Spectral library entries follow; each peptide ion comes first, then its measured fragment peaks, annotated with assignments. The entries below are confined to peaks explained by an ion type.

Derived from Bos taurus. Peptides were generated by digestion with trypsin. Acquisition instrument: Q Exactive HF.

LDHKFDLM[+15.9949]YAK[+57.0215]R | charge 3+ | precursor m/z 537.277
m/z = 110.072; RelativeIntensity = 54; assignment = immonium H
m/z = 175.119; RelativeIntensity = 121; assignment = y1
m/z = 360.234; RelativeIntensity = 61; assignment = y2
m/z = 366.178; RelativeIntensity = 63; assignment = b3
m/z = 378.688; RelativeIntensity = 58; assignment = b6++
m/z = 431.274; RelativeIntensity = 315; assignment = y3
m/z = 461.237; RelativeIntensity = 65; assignment = y10+++
m/z = 590.824; RelativeIntensity = 199; assignment = y9-CH4SO++
m/z = 594.334; RelativeIntensity = 1000; assignment = y4
m/z = 622.827; RelativeIntensity = 171; assignment = y9++
m/z = 641.338; RelativeIntensity = 84; assignment = b5
m/z = 677.372; RelativeIntensity = 441; assignment = y5-CH4SO
m/z = 741.359; RelativeIntensity = 134; assignment = y5
m/z = 790.457; RelativeIntensity = 127; assignment = y6-CH4SO
m/z = 869.438; RelativeIntensity = 114; assignment = b7
m/z = 1052.552; RelativeIntensity = 495; assignment = y8-CH4SO
m/z = 1116.528; RelativeIntensity = 321; assignment = y8
Match probability: 90%